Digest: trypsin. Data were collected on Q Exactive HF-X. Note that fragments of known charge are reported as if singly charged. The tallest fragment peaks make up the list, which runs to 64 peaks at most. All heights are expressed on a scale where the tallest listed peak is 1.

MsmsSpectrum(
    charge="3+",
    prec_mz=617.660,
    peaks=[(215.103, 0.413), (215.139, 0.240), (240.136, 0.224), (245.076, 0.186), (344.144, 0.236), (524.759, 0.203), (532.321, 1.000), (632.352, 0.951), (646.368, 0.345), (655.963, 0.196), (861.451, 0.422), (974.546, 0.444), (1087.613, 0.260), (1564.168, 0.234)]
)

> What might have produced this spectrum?
  VDEYEKLITNNPIFR (very strong, 99%)

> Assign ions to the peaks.
215.103 b2, 215.139 internal-IT, 245.076 internal-DE, 344.144 b3, 532.321 y4, 646.368 y5, 861.451 y7, 974.546 y8, 1087.613 y9

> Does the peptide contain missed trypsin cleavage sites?
1, located after K6.